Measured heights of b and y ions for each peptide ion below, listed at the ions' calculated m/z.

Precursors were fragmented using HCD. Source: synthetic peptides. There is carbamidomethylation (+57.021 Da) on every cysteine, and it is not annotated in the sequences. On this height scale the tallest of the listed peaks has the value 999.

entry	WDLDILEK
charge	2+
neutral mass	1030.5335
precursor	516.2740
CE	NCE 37
MZ,RelativeIntensity,Annotation
147.113,716,y1
276.155,768,y2
302.114,282,b2
389.239,999,y3
415.198,45,b3
502.324,550,y4
530.225,54,b4
617.350,512,y5
730.435,527,y6
845.461,708,y7

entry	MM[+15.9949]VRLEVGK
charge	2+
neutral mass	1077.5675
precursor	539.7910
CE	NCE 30
MZ,RelativeIntensity,Annotation
147.113,811,y1
204.134,999,y2
279.083,114,b2
303.203,589,y3
388.693,151,b6^2
432.245,48,y4
438.228,33,b7^2
474.271,112,y8^2
647.337,62,b5
701.430,113,y6
776.379,821,b6
800.499,290,y7
875.448,551,b7
932.469,542,b8
947.534,40,y8

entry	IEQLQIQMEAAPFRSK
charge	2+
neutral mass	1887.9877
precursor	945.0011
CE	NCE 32
MZ,RelativeIntensity,Annotation
147.113,60,y1
234.145,30,y2
243.134,219,b2
371.193,818,b3
390.246,47,y3
484.277,250,b4
537.314,22,y4
612.335,234,b5
634.367,747,y5
639.337,32,y11^2
703.366,59,y12^2
705.404,277,y6
725.419,92,b6
759.909,88,y13^2
776.441,425,y7
823.938,80,y14^2
853.478,49,b7
888.459,80,y15^2
905.484,357,y8
984.518,20,b8
1036.524,579,y9
1113.561,22,b9
1164.583,999,y10
1277.667,844,y11
1405.726,597,y12
1518.810,248,y13
1646.868,101,y14

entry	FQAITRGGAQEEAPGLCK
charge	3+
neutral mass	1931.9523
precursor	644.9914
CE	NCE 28
MZ,RelativeIntensity,Annotation
147.113,14,y1
276.134,277,b2
287.655,26,y5^2
307.143,49,y2
323.173,3,y6^2
347.171,75,b3
420.228,3,y3
460.255,18,b4
477.249,13,y4
515.775,8,b10^2
574.302,173,y5
580.296,13,b11^2
644.818,64,b12^2
645.339,260,y6
680.336,5,b13^2
686.836,17,y13^2
717.404,2,b6
728.863,9,b14^2
737.359,127,y14^2
774.381,38,y7
793.901,203,y15^2
829.420,999,y16^2
893.449,40,y17^2
902.484,21,b9
903.424,34,y8
1030.543,10,b10
1031.483,10,y9
1216.563,4,y12

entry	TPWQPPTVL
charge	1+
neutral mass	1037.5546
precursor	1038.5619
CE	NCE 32
MZ,RelativeIntensity,Annotation
199.108,42,b2
231.170,7,y2
385.187,53,b3
429.271,68,y4
513.246,141,b4
526.324,999,y5
610.298,12,b5
907.467,25,b8

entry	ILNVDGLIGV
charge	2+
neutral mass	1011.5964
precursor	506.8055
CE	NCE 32
MZ,RelativeIntensity,Annotation
118.086,389,y1
175.108,999,y2
227.175,185,b2
612.335,351,b6
725.419,386,b7

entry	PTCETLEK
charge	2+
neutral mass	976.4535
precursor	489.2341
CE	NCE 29
MZ,RelativeIntensity,Annotation
147.113,247,y1
199.108,257,b2
276.155,128,y2
359.138,38,b3
389.239,77,y3
390.184,24,y6^2
440.708,38,y7^2
488.181,92,b4
490.287,148,y4
589.229,109,b5
619.330,145,y5
702.313,62,b6
779.360,727,y6
831.355,38,b7
880.408,999,y7

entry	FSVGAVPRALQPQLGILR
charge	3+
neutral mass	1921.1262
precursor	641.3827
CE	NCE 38
MZ,RelativeIntensity,Annotation
175.119,186,y1
235.108,214,b2
288.203,35,y2
391.198,10,b4
398.756,30,y7^2
401.287,7,y3
458.309,87,y4
462.235,9,b5
571.393,93,y5
681.422,341,y12^2
699.451,38,y6
730.957,144,y13^2
766.475,169,y14^2
794.986,999,y15^2
796.504,325,y7
814.457,12,b8
844.520,453,y16^2
888.036,256,y17^2
924.562,37,y8
1037.647,23,y9
1108.684,53,y10
1126.637,14,b11

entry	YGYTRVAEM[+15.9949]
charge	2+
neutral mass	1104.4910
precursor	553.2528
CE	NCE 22
MZ,RelativeIntensity,Annotation
166.053,999,y1
221.092,556,b2
295.096,471,y2
366.133,280,y3
384.155,216,b3
406.208,15,b7^2
443.210,395,y7^2
465.201,155,y4
470.730,114,b8^2
471.721,64,y8^2
485.203,73,b4
621.302,201,y5
641.304,163,b5
722.350,525,y6
740.373,224,b6
811.410,468,b7
885.413,390,y7
940.452,556,b8
942.435,466,y8